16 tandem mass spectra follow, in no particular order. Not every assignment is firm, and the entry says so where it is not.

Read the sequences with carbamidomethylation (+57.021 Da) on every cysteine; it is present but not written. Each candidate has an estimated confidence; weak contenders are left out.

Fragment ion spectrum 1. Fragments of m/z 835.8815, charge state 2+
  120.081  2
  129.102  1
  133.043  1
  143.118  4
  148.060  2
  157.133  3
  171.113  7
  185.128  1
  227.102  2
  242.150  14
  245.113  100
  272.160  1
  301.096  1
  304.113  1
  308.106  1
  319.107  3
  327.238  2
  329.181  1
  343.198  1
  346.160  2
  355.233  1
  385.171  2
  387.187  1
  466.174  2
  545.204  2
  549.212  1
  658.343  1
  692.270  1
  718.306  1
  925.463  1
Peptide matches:
* GIAISDTTTTFCGTPE [90%]
Theoretical neutral mass: 1669.7505 Da
Share of listed intensity explained: 95%
Organism: Homo sapiens
Peak annotations:
* 245.113 = y2
* 242.150 = b3
* 171.113 = b2
* 143.118 = a2
* 319.107 = internal CGT
* 157.133 = internal IA-CO
* 385.171 = y4-H2O
* 327.238 = a4
* 148.060 = y1
* 346.160 = y3
* 545.204 = y5-H2O
* 120.081 = immonium F
* 466.174 = internal TFCG
* 227.102 = y2-H2O
* 308.106 = internal FC
* 355.233 = b4
* 692.270 = y6-H2O
* 133.043 = immonium C(cam)
* 387.187 = internal AISD
* 301.096 = internal CGT-H2O
* 185.128 = internal IA
* 272.160 = internal AIS
* 658.343 = b7
* 304.113 = internal SDT

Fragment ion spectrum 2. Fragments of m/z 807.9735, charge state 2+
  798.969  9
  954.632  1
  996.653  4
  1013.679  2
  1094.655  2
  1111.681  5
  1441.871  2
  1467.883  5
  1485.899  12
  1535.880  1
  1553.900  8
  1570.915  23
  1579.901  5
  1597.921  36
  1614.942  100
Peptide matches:
* KATRKRVRDALTAE [60%]
Peak annotations:
* 1614.942 = precursor
* 798.969 = precursor-H2O++
* 1111.681 = b9
* 1467.883 = b13
* 996.653 = b8
* 1094.655 = b9-NH3

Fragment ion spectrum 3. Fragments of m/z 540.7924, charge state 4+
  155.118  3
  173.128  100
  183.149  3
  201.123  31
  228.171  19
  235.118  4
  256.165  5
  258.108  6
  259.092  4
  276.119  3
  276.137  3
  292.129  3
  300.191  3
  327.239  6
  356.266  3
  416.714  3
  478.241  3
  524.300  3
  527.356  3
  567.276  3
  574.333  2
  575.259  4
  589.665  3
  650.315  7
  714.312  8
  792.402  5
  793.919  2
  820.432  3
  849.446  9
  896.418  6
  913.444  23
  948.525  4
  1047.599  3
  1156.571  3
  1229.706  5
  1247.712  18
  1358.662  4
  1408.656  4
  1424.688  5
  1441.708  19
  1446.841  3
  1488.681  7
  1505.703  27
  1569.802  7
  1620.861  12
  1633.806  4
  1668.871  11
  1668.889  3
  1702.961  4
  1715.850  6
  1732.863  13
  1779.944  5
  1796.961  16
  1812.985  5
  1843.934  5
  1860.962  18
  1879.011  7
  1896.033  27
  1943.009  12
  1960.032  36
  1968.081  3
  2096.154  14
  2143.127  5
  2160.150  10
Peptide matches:
* TVVKVKPHDKDAKM[+15.9949]KYQE [99%]
Theoretical neutral mass: 2159.1409 Da
Share of listed intensity explained: 82%
Organism: Homo sapiens
Peak annotations:
* 173.128 = a2
* 1960.032 = y16
* 201.123 = b2
* 1896.033 = y16-CH4SO
* 1505.703 = y12
* 913.444 = y7
* 228.171 = internal VK
* 1441.708 = y12-CH4SO
* 1860.962 = y15
* 1247.712 = b11
* 1796.961 = y15-CH4SO
* 1732.863 = y14
* 1943.009 = y16-NH3
* 1668.871 = y14-CH4SO
* 2160.150 = precursor
* 849.446 = y7-CH4SO
* 714.312 = y5
* 650.315 = y5-CH4SO
* 1488.681 = y12-NH3
* 1569.802 = y13-CH4SO
* 896.418 = y7-NH3
* 327.239 = internal VVK
* 258.108 = y2-H2O
* 1715.850 = y14-NH3
* 1229.706 = b11-H2O
* 1843.934 = y15-NH3
* 1633.806 = y13
* 259.092 = y2-NH3
* 1408.656 = y11
* 235.118 = internal PH
* 1446.841 = b13
* 527.356 = b5
* 276.119 = y2
* 1156.571 = y9
* 276.137 = internal KM[+15.9949]
* 478.241 = internal KPHD
* 292.129 = internal YQ
* 300.191 = b3
* 356.266 = internal KVK
* 567.276 = y4

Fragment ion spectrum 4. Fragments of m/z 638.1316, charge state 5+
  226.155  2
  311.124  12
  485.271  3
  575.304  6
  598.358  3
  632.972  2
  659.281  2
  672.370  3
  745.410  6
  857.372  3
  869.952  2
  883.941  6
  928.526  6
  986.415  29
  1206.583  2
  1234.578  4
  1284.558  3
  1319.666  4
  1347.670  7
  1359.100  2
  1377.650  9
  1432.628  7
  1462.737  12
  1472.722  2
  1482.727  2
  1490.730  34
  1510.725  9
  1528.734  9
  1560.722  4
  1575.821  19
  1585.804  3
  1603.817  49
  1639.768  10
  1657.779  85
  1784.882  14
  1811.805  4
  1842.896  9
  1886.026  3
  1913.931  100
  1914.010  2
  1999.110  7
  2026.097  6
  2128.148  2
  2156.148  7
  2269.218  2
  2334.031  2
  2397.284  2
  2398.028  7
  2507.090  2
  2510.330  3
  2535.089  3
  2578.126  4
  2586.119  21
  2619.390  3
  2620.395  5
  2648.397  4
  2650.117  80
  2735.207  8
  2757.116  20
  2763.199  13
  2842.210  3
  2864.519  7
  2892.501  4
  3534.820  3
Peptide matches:
* LLEKDRQNRLGAKEDFLEIQNHPFFE [60%]
Peak annotations:
* 2156.148 = b18
* 2864.519 = a24
* 2620.395 = a22
* 2648.397 = b22
* 2892.501 = b24
* 1886.026 = a16
* 1914.010 = b16
* 2269.218 = b19
* 2397.284 = b20
* 2128.148 = a18

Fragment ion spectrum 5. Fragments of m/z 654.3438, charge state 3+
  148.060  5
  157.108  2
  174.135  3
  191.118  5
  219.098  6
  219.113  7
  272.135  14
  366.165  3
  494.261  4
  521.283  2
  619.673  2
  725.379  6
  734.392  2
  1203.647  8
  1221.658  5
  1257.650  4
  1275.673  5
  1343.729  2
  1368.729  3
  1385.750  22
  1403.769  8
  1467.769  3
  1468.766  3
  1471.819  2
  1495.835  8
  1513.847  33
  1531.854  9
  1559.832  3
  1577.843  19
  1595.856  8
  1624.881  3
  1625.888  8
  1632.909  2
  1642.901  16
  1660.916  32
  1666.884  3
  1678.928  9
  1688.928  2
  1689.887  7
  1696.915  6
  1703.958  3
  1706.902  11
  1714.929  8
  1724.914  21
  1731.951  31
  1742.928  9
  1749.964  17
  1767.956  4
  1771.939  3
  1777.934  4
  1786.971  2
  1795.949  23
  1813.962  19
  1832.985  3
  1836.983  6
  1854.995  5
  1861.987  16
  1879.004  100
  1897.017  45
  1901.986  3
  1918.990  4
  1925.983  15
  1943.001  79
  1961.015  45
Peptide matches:
* RDRRIYANM[+15.9949]FKKFAE [90%]
Theoretical neutral mass: 1960.0101 Da
Share of listed intensity explained: 34%
Organism: Homo sapiens
Peak annotations:
* 1961.015 = precursor
* 1795.949 = b14-H2O
* 1724.914 = b13-H2O
* 1577.843 = b12-H2O
* 1813.962 = b14
* 1749.964 = b14-CH4SO
* 272.135 = b2
* 1678.928 = b13-CH4SO
* 1531.854 = b12-CH4SO
* 1742.928 = b13
* 1714.929 = a13
* 1595.856 = b12
* 1625.888 = y13-CH4SO
* 1403.769 = b11-CH4SO
* 1689.887 = y13
* 219.098 = y2
* 725.379 = b11-H2O++
* 148.060 = y1
* 1275.673 = b10-CH4SO
* 494.261 = y4
* 366.165 = y3
* 1468.766 = b11 iso1
* 1467.769 = b11
* 734.392 = b11++

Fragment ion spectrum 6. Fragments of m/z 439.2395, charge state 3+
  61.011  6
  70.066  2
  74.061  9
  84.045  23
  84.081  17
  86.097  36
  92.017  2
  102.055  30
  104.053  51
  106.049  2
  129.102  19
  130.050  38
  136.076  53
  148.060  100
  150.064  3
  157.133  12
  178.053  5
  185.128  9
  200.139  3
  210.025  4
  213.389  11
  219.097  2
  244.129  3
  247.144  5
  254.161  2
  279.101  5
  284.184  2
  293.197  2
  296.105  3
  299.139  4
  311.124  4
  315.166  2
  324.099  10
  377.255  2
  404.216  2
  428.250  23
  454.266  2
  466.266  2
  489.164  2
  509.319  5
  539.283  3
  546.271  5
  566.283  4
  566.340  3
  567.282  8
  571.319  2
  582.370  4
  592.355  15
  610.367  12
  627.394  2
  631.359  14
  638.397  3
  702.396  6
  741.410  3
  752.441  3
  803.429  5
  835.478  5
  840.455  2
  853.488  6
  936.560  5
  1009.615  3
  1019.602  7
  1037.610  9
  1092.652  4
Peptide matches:
* LAKDPRIAATME [90%]
Theoretical neutral mass: 1314.6966 Da
Share of listed intensity explained: 62%
Organism: Escherichia coli
Peak annotations:
* 148.060 = y1
* 104.053 = immonium M
* 130.050 = y1-H2O
* 86.097 = immonium L/I
* 102.055 = immonium E
* 84.045 = immonium E-H2O
* 428.250 = b4
* 84.081 = immonium K-NH3
* 610.367 = internal PRIAAT
* 157.133 = a2
* 1037.610 = b10
* 74.061 = immonium T
* 185.128 = b2
* 1019.602 = b10-H2O
* 936.560 = b9
* 509.319 = internal PRIAA
* 279.101 = y2
* 1009.615 = a10
* 244.129 = internal KD
* 200.139 = internal AK
* 70.066 = immonium P
* 315.166 = internal AKD
* 254.161 = internal PR

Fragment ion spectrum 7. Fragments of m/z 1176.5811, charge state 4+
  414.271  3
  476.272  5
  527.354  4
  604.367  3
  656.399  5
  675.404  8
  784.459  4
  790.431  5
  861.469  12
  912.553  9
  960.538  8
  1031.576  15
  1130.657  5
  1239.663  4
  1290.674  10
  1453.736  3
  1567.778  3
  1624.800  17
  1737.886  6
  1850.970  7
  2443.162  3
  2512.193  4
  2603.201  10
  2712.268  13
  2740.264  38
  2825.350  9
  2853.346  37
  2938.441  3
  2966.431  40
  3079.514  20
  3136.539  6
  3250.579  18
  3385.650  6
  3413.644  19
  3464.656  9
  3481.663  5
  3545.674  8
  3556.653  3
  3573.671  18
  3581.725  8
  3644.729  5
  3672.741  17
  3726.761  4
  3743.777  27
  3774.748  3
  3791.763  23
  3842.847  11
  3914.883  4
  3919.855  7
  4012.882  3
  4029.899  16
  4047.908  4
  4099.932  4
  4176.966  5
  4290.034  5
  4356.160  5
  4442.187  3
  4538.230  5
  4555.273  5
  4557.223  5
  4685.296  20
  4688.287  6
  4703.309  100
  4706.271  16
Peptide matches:
* LTKALEQKPDDAQYYCQRAYCHILLGNYCVAVADAKKSLE [99%]
Theoretical neutral mass: 4702.2982 Da
Share of listed intensity explained: 88%
Organism: Homo sapiens
Peak annotations:
* 4703.309 = precursor
* 2966.431 = b24
* 2740.264 = b22
* 2853.346 = b23
* 3743.777 = b31
* 3791.763 = y32
* 3079.514 = b25
* 3413.644 = b28
* 3250.579 = b27
* 3573.671 = b29
* 1624.800 = y15
* 3672.741 = b30
* 4029.899 = y34-H2O
* 1031.576 = y10
* 2712.268 = a22
* 861.469 = y8
* 3842.847 = b32
* 2603.201 = b21
* 1290.674 = y12
* 912.553 = b8
* 2825.350 = a23
* 3464.656 = y29
* 960.538 = y9
* 675.404 = y6
* 3545.674 = a29
* 3919.855 = y33
* 1850.970 = y17
* 3385.650 = a28
* 3136.539 = b26
* 1737.886 = y16
* 476.272 = y4
* 4290.034 = y36
* 3644.729 = a30
* 4356.160 = b37
* 656.399 = b6
* 4176.966 = y35
* 4538.230 = b39-H2O
* 790.431 = y7
* 1239.663 = b11
* 3726.761 = b31-NH3
* 527.354 = b5
* 784.459 = b7
* 4047.908 = y34
* 4099.932 = b35
* 1567.778 = y14
* 414.271 = b4
* 2938.441 = a24
* 3774.748 = y32-NH3
* 2443.162 = b20
* 3556.653 = b29-NH3
* 1453.736 = y13
* 604.367 = y5

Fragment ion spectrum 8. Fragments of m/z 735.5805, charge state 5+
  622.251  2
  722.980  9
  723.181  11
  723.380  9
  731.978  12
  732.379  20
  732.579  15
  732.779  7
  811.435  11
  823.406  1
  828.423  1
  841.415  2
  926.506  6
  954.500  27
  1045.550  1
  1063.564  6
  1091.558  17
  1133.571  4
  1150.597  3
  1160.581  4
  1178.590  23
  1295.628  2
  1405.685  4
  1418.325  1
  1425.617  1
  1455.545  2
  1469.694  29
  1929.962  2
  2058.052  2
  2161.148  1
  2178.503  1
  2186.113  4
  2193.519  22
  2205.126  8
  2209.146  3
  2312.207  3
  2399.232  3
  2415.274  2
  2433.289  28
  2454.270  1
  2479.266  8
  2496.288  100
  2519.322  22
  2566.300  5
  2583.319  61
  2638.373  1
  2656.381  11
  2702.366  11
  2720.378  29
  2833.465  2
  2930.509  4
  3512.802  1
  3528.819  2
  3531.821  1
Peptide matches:
* GSPARSSTPLHSPSPIRVHTVVDRPQQPM[+15.9949]THRE [90%]
Theoretical neutral mass: 3672.8655 Da
Share of listed intensity explained: 64%
Organism: Homo sapiens
Peak annotations:
* 2496.288 = y21
* 2583.319 = y22
* 2720.378 = y23
* 954.500 = b10
* 1178.590 = b12
* 2519.322 = y22-CH4SO
* 1091.558 = b11
* 731.978 = precursor-H2O^5
* 2656.381 = y23-CH4SO
* 2702.366 = y23-H2O
* 2479.266 = y21-NH3
* 926.506 = a10
* 1063.564 = a11
* 2566.300 = y22-NH3
* 2930.509 = y25
* 1160.581 = b12-H2O
* 2312.207 = y19
* 1150.597 = a12
* 2399.232 = y20
* 1295.628 = y10
* 841.415 = b9
* 2833.465 = y24
* 3512.802 = y31-NH3
* 823.406 = b9-H2O

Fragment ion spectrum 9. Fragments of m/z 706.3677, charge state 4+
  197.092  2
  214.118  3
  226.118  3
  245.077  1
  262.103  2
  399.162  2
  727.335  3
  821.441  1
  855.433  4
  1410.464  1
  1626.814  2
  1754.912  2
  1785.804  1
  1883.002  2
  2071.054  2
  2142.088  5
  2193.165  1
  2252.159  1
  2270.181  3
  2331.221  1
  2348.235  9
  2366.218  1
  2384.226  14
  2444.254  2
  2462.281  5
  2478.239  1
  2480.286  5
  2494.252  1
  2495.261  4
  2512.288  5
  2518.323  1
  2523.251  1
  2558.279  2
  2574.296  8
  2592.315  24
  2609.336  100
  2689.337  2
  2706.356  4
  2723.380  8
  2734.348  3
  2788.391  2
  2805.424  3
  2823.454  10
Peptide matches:
* VNPQNKAARLQISMCQKKAKEHNE [90%]
Theoretical neutral mass: 2821.4439 Da
Share of listed intensity explained: 75%
Organism: Homo sapiens
Peak annotations:
* 2609.336 = y22
* 2592.315 = y22-NH3
* 2384.226 = y20
* 2723.380 = y23
* 2142.088 = y18
* 2512.288 = y21
* 2706.356 = y23-NH3
* 855.433 = y7
* 2495.261 = y21-NH3
* 214.118 = b2
* 2270.181 = y19
* 226.118 = internal PQ
* 727.335 = y6
* 197.092 = b2-NH3
* 2071.054 = y17
* 262.103 = y2
* 399.162 = y3
* 2366.218 = y20-H2O
* 2252.159 = y19-H2O
* 245.077 = y2-NH3

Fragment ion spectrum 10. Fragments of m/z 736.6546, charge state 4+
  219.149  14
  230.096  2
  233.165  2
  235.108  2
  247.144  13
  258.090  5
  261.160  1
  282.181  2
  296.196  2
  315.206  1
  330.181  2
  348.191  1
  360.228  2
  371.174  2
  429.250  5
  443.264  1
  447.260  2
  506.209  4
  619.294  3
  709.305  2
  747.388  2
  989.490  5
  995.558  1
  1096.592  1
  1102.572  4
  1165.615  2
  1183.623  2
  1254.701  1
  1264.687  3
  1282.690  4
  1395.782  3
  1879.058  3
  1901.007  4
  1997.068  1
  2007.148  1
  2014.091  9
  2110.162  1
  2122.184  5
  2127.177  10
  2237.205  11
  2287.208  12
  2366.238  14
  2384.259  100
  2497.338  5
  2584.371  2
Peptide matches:
* VFLSLPCILNARGLTSVINQKLKDDE [99%]
Theoretical neutral mass: 2942.5899 Da
Share of listed intensity explained: 83%
Organism: Homo sapiens
Peak annotations:
* 2384.259 = y21
* 219.149 = a2
* 2366.238 = y21-H2O
* 247.144 = b2
* 2287.208 = y20
* 2127.177 = y19
* 2014.091 = y18
* 989.490 = y8
* 429.250 = b4-H2O
* 2497.338 = y22
* 258.090 = internal PC
* 1102.572 = y9
* 1901.007 = y17
* 506.209 = y4
* 619.294 = y5
* 447.260 = b4
* 747.388 = y6
* 371.174 = internal LPC
* 330.181 = internal FLS-H2O
* 360.228 = b3
* 1183.623 = y10-H2O
* 233.165 = internal FL-CO
* 2584.371 = y23
* 230.096 = internal PC-CO
* 348.191 = internal FLS
* 261.160 = internal FL
* 1997.068 = y18-NH3
* 2110.162 = y19-NH3

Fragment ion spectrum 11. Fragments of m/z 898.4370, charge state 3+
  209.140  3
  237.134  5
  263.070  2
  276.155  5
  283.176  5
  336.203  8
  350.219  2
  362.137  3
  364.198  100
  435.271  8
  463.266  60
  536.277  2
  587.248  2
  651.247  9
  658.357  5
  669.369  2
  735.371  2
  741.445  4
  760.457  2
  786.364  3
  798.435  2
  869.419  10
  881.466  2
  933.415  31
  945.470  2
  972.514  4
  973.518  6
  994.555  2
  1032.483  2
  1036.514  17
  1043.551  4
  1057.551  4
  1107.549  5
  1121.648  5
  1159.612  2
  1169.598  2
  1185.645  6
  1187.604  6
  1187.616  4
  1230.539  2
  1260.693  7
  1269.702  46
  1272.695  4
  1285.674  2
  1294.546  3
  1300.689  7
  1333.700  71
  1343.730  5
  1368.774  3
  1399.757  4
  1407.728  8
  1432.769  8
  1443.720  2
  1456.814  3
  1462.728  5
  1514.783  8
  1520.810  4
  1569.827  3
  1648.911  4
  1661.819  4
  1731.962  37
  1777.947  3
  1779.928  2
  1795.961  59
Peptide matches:
* DGPKFLKSGDAAIVDM[+15.9949]VPGKPM[+15.9949]CVE [90%]
Theoretical neutral mass: 2692.2910 Da
Share of listed intensity explained: 15%
Peak annotations:
* 933.415 = y8
* 869.419 = y8-CH4SO
* 651.247 = y5
* 1514.783 = b15
* 1300.689 = b13
* 1187.604 = b12
* 658.357 = b6
* 1272.695 = a13
* 1399.757 = b14
* 1661.819 = b16
* 1294.546 = y11
* 1169.598 = b12-H2O
* 1159.612 = a12
* 587.248 = y5-CH4SO
* 1032.483 = y9

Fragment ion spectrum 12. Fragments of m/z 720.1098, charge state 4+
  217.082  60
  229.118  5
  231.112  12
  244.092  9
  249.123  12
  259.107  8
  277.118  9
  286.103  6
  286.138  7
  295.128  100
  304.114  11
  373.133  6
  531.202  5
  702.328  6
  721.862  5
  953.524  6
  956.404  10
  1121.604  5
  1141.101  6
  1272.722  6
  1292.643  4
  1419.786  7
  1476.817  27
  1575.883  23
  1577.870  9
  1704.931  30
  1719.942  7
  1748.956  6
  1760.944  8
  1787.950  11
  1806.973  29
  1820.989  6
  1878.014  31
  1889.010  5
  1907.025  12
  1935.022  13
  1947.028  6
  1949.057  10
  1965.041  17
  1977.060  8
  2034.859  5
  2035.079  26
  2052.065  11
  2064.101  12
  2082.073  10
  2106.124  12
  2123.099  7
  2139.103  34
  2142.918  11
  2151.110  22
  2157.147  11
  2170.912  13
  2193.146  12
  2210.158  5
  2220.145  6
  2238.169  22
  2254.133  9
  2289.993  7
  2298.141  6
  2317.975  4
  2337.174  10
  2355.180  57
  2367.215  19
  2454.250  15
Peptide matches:
* TDSSSASAATPSKKKSLIDQFFGVEFE [90%]
Theoretical neutral mass: 2876.4080 Da
Share of listed intensity explained: 34%
Organism: Homo sapiens
Peak annotations:
* 295.128 = y2
* 217.082 = b2
* 2355.180 = b23
* 2454.250 = b24
* 304.114 = b3
* 2082.073 = y18-H2O
* 2337.174 = b23-H2O
* 277.118 = y2-H2O
* 1760.944 = b18
* 286.138 = internal TPS
* 2298.141 = b22
* 373.133 = b4-H2O
* 286.103 = b3-H2O
* 531.202 = b6-H2O

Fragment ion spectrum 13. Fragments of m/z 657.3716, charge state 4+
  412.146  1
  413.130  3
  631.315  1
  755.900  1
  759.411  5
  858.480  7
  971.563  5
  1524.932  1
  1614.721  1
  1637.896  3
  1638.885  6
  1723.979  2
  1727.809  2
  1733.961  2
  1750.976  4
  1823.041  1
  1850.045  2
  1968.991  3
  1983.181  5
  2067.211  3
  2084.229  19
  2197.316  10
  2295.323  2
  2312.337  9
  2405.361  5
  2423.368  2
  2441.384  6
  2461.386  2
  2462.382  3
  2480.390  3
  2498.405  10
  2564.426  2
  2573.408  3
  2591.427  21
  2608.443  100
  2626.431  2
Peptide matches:
* QGEDITSKKDRGVLKIVKRVGNGE [90%]
Theoretical neutral mass: 2625.4562 Da
Share of listed intensity explained: 47%
Organism: Homo sapiens
Peak annotations:
* 2084.229 = y19
* 2498.405 = y23
* 2197.316 = y20
* 2312.337 = y21
* 858.480 = y8
* 2441.384 = y22
* 1638.885 = b15-NH3
* 2405.361 = b22-NH3
* 759.411 = y7
* 1983.181 = y18
* 971.563 = y9
* 1750.976 = b16-H2O
* 2067.211 = y19-NH3
* 2462.382 = b23-NH3
* 2480.390 = y23-H2O
* 1637.896 = b15-H2O
* 413.130 = b4-NH3
* 2423.368 = y22-H2O
* 2295.323 = y21-NH3
* 1850.045 = b17-H2O
* 2461.386 = b23-H2O
* 631.315 = y6
* 1524.932 = y14
* 412.146 = b4-H2O
* 755.900 = b14-NH3++

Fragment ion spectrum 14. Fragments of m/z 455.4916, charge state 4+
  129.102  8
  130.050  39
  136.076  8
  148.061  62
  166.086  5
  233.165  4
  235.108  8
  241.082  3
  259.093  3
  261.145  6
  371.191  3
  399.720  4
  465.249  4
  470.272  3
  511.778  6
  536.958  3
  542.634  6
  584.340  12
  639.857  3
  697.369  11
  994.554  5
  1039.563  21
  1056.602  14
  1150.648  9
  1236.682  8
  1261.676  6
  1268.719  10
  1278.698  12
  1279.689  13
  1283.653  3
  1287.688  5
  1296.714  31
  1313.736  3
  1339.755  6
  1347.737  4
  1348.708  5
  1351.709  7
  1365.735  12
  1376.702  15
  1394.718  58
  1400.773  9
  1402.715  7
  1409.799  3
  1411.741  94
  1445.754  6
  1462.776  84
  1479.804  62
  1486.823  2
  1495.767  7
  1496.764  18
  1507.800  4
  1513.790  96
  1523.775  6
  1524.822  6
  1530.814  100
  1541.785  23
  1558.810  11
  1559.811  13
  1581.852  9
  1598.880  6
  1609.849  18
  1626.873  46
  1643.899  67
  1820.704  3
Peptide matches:
* KDRQNRLGAKEDFLE [99%]
Theoretical neutral mass: 1817.9384 Da
Share of listed intensity explained: 45%
Organism: Homo sapiens
Peak annotations:
* 1530.814 = a13
* 1411.741 = b12
* 148.061 = y1
* 1394.718 = b12-NH3
* 130.050 = y1-H2O
* 1296.714 = b11
* 1541.785 = b13-NH3
* 1559.811 = b13 iso1
* 1279.689 = b11-NH3
* 1278.698 = b11-H2O
* 584.340 = b10++
* 1558.810 = b13
* 697.369 = b12-H2O++
* 1268.719 = a11
* 1150.648 = b10-NH3
* 511.778 = b9-NH3++
* 261.145 = y2
* 399.720 = b6++
* 639.857 = b11-H2O++

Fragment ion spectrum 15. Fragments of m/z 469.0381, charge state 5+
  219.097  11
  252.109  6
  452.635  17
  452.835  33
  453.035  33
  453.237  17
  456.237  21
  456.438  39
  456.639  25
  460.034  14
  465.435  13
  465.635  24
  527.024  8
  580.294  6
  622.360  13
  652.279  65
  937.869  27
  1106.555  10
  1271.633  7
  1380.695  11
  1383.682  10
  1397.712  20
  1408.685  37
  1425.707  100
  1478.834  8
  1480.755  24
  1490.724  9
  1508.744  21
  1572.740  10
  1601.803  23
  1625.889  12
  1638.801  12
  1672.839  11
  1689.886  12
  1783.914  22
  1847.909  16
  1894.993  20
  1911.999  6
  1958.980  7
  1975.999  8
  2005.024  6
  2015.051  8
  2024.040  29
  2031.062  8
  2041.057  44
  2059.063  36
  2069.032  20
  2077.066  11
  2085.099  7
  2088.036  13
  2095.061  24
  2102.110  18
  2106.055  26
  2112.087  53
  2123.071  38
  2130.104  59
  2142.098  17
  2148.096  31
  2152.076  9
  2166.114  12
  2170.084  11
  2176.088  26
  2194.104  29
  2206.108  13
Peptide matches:
* HNERDRRIYANM[+15.9949]FKKFAE [99%]
Theoretical neutral mass: 2340.1546 Da
Share of listed intensity explained: 55%
Organism: Homo sapiens
Peak annotations:
* 1425.707 = b11
* 652.279 = b5
* 2130.104 = b17-CH4SO
* 456.438 = precursor-CH4SO^5 iso1
* 2123.071 = b16
* 1408.685 = b11-NH3
* 2059.063 = b16-CH4SO
* 2194.104 = b17
* 2106.055 = b16-NH3
* 2176.088 = b17-H2O
* 456.639 = precursor-CH4SO^5 iso2
* 465.635 = precursor-NH3^5
* 2095.061 = a16
* 1783.914 = b14-CH4SO
* 456.237 = precursor-CH4SO^5
* 1508.744 = b12-CH4SO
* 1397.712 = a11
* 1847.909 = b14
* 465.435 = precursor-H2O^5
* 622.360 = y5
* 1625.889 = y13-CH4SO
* 2166.114 = a17
* 1689.886 = y13
* 219.097 = y2
* 1572.740 = b12
* 1975.999 = b15
* 1958.980 = b15-NH3
* 1911.999 = b15-CH4SO
* 252.109 = b2

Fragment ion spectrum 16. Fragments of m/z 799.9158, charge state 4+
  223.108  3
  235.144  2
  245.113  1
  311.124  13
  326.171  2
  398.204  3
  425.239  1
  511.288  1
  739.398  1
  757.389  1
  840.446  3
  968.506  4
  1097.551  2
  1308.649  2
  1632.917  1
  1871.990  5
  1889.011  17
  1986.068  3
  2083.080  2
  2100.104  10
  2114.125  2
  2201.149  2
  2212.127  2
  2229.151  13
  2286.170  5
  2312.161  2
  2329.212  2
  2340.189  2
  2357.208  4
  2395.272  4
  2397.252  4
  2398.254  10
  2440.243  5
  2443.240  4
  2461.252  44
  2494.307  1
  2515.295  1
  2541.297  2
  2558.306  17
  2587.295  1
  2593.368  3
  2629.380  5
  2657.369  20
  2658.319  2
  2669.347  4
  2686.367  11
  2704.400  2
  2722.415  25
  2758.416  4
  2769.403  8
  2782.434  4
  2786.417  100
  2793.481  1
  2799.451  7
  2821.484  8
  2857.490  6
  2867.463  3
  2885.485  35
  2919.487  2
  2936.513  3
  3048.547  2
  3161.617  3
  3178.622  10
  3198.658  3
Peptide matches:
* DGGIIRRTKRKGEGYSNPNEGATVEIHLE [90%]
Theoretical neutral mass: 3195.6385 Da
Share of listed intensity explained: 25%
Organism: Homo sapiens
Peak annotations:
* 1889.011 = b17
* 2229.151 = b20
* 2686.367 = b25
* 2100.104 = b19
* 2799.451 = b26
* 1871.990 = b17-NH3
* 2286.170 = b21
* 2440.243 = b23-H2O
* 2669.347 = b25-NH3
* 2357.208 = b22
* 968.506 = y9
* 2782.434 = b26-NH3
* 1986.068 = b18
* 2936.513 = b27
* 398.204 = y3
* 840.446 = y7
* 2201.149 = a20
* 2340.189 = b22-NH3
* 2212.127 = b20-NH3
* 2083.080 = b19-NH3
* 2329.212 = a22
* 1308.649 = y12
* 1097.551 = y10
* 2919.487 = b27-NH3
* 739.398 = y6
* 511.288 = y4

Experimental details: Species sampled: Homo sapiens. Affinity- and ion-exchange-purified Sgk3 was reduced, alkylated with iodoacetamide, digested with GluC in urea/ammonium bicarbonate, and desalted on C18 stagetips. Nano-LC on a C18 column with a 60 min gradient, then data-dependent HCD on a Q Exactive HF or HF-X. Proteins were cut into peptides with Glu-C. Peaks come from MaxQuant's processed lists, in which most multiply charged fragments are given as 1+.